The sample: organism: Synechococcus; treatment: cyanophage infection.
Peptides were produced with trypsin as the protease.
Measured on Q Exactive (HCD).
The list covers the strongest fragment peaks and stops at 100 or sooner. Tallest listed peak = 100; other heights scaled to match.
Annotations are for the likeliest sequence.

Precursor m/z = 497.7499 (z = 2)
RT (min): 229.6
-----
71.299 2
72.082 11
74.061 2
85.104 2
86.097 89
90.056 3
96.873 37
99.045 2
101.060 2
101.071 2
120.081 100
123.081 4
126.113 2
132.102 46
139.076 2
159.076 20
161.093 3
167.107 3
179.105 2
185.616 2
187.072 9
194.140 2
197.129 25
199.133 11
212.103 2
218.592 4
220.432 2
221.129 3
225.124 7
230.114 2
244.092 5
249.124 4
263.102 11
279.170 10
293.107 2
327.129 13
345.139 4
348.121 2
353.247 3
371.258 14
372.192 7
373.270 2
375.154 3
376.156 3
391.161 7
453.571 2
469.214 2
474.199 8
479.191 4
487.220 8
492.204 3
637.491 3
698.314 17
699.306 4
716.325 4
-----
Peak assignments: 74.061 T immonium, 86.097 L/I immonium, 101.071 Q immonium, 120.081 F immonium, 132.102 y1, 197.129 a2, 212.103 internal-QT-H2O, 221.129 internal-TF-CO, 225.124 b2, 230.114 internal-QT, 244.092 internal-DQ, 249.124 internal-TF, 263.102 internal-FD, 279.170 y2, 327.129 internal-DQT-H2O, 345.139 internal-DQT, 372.192 b3, 391.161 internal-FDQ, 487.220 b4, 698.314 b6-H2O, 699.306 b6-NH3, 716.325 b6
What it could be:
  (pyro)-QLFDQTFI	0.98
Molecular formula: C48H67N9O14; Explained intensity: 68%; Cleavages seen: 5 of 7; Measured neutral mass: 993.485 Da; Residues whose order the peaks leave open: Q1-L2, Q5-T6